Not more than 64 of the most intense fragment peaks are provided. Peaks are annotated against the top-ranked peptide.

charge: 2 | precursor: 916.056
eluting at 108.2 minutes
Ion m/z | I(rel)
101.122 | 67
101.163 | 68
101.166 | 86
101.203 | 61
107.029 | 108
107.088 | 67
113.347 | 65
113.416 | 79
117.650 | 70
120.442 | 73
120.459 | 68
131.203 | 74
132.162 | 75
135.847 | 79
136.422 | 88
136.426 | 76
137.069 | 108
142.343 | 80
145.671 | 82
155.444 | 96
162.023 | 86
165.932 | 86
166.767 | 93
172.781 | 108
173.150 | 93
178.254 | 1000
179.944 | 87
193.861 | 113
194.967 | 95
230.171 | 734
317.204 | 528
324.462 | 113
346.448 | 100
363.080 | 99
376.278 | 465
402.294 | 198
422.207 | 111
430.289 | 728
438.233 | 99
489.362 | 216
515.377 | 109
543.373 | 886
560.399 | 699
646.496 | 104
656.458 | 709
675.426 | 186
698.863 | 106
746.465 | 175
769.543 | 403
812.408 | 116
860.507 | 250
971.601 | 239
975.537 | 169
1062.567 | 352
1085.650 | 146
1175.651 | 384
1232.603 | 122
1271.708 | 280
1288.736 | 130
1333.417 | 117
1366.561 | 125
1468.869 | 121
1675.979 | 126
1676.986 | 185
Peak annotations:
b3	543.373
cleaved tag	230.171
b2	430.289
b4	656.458
y3	560.399
b1	317.204
y1	376.278
b5	769.543
y9	1175.651
y8	1062.567
b10	1271.708
y6	860.507
b7	971.601
y2	489.362
a2	402.294
y4	675.426
y5	746.465
y7	975.537
b8	1085.650
y10	1288.736
a3	515.377
Proposed peptide: [TMT6plex]-SLLLLSDNADALK[TMT6plex]
Estimated probability: 99%
Lower-ranked matches: n/a
Mods: a TMT 6/10/11-plex tag on the N-terminus and a TMT 6/10/11-plex tag on K13; Calculated mass: 1830.0868 Da; Explained intensity: 62%; Cleavages seen: 12 of 12; Protein: CO dehydrogenase/acetyl-CoA synthase delta subunit, TIM barrel (Dhaf_2796, B8FXA1); Protein positions: 154-166; Organism: Desulfitobacterium hafniense

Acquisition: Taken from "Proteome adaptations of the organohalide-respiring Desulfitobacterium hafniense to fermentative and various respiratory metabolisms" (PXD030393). organism=Desulfitobacterium hafniense DCB-2. Experimental condition: strain: DCB-2; material: cells; extract: OFF-Gel peptide fraction; fraction: 03. The proteins underwent trypsin digestion. Peptides were fragmented with HCD and the spectra were recorded on Orbitrap Fusion Lumos.